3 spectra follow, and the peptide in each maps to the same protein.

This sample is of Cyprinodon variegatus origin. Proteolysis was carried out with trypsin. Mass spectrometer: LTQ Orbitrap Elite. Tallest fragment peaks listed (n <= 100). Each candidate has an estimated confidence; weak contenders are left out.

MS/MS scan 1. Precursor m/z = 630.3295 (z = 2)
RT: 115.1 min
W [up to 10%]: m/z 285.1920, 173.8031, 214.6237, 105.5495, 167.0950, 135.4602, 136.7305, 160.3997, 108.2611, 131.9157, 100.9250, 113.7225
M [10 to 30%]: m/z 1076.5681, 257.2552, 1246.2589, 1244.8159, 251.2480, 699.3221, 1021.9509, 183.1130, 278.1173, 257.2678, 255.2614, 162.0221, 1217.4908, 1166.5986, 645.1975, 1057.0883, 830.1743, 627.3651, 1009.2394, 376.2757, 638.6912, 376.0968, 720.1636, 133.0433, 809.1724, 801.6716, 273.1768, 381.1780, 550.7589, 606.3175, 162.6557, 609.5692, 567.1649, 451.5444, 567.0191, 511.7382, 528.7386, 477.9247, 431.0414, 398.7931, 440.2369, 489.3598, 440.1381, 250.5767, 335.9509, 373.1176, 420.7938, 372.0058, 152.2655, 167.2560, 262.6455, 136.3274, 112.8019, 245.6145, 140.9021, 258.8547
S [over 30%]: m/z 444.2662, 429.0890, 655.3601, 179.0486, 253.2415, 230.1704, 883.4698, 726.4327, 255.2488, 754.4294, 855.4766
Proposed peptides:
* (+229.16)-VDPNVEVVC(+57.02) (high)
Matched peaks:
- 444.2662: b2
- 655.3601: b4
- 179.0486: y1
- 230.1704: tag ion
- 883.4698: b6
- 726.4327: a5
- 754.4294: b5
- 855.4766: a6
- 278.1173: y2
- 627.3651: a4
- 133.0433: immonium C(cam)

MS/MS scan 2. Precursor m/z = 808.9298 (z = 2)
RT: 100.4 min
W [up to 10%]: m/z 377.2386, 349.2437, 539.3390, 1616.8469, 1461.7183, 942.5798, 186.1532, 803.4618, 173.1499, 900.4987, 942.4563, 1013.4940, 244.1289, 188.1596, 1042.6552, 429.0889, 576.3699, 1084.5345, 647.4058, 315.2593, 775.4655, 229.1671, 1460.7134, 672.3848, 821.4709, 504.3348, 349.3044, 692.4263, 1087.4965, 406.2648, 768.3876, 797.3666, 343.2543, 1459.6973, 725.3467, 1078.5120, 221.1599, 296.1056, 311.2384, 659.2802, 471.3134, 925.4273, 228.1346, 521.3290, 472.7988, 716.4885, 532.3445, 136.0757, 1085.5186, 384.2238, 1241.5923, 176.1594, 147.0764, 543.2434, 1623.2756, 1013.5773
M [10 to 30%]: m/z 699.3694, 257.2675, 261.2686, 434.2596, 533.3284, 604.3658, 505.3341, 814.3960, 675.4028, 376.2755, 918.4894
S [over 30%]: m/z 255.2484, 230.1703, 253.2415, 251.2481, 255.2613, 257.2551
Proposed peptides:
* (+229.16)-FGVAAQN(+0.98)C(+57.02)YK(+229.16) (high)
Matched peaks:
- 230.1703: tag ion
- 699.3694: y3
- 434.2596: b2
- 533.3284: b3
- 604.3658: b4
- 505.3341: a3
- 814.3960: y4
- 675.4028: b5
- 376.2755: y1
- 918.4894: b7
- 377.2386: b1
- 349.2437: a1
- 539.3390: y2
- 1616.8469: p
- 803.4618: b6
- 942.4563: y5
- 1013.4940: y6
- 576.3699: a4
- 1084.5345: y7
- 647.4058: a5
- 775.4655: a6
- 406.2648: a2
- 797.3666: y4-17
- 1078.5120: b8
- 925.4273: y5-17
- 228.1346: internal GVA
- 521.3290: y2-18
- 136.0757: immonium Y
- 1241.5923: b9

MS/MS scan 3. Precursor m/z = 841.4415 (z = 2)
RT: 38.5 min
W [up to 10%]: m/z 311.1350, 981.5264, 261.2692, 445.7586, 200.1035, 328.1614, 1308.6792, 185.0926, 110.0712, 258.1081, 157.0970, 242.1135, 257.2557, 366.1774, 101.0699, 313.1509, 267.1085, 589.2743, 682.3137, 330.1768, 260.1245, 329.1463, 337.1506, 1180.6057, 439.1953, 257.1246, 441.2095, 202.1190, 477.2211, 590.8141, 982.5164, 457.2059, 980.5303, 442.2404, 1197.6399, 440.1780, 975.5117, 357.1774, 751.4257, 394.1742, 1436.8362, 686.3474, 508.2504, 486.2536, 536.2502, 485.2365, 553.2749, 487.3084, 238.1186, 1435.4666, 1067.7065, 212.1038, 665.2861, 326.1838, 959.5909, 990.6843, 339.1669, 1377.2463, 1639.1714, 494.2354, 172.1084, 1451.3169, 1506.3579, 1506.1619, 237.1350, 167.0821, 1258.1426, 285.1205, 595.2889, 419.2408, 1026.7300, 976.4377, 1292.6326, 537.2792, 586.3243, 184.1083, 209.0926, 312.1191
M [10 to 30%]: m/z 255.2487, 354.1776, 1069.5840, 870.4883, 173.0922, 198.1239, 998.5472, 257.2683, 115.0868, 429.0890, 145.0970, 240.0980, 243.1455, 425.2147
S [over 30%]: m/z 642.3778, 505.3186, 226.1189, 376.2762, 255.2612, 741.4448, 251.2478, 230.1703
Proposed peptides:
* TASPQQAQEVHEK(+229.16) (high)
Matched peaks:
- 642.3778: y3
- 505.3186: y2
- 226.1189: internal PQ
- 376.2762: y1
- 741.4448: y4
- 230.1703: tag ion
- 354.1776: internal PQQ
- 1069.5840: y7
- 870.4883: y5
- 173.0922: b2
- 198.1239: internal PQ-28
- 998.5472: y6
- 145.0970: a2
- 240.0980: internal QE-18
- 425.2147: internal PQQA
- 311.1350: internal AQE-18
- 981.5264: y6-17
- 200.1035: internal QA
- 328.1614: internal QQA
- 1308.6792: y9-17
- 185.0926: internal SP
- 110.0712: immonium H
- 258.1081: internal QE
- 157.0970: internal SP-28
- 242.1135: b3-18
- 366.1774: internal EVH
- 101.0699: immonium Q
- 313.1509: internal SPQ
- 267.1085: internal HE
- 682.3137: internal PQQAQE
- 260.1245: b3
- 329.1463: internal AQE
- 1180.6057: y8-17
- 257.1246: internal QQ
- 441.2095: internal SPQQ
- 590.8141: y8-17(2+)
- 457.2059: internal QAQE
- 980.5303: y6-18
- 1197.6399: y8
- 357.1774: b4
- 485.2365: b5
- 553.2749: internal PQQAQ
- 487.3084: y2-18
- 339.1669: b4-18
- 494.2354: internal QEVH
- 172.1084: internal QA-28
- 237.1350: internal VH
- 167.0821: internal SP-18
- 595.2889: b6-18

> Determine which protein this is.
Triosephosphate isomerase (A0A3Q2DJX4).

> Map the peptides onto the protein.
VDPNVEVVC (32-40), FGVAAQNCYK (58-67), TASPQQAQEVHEK (174-186).

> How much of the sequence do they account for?
The covered part amounts to 32 of 247 residues (13%).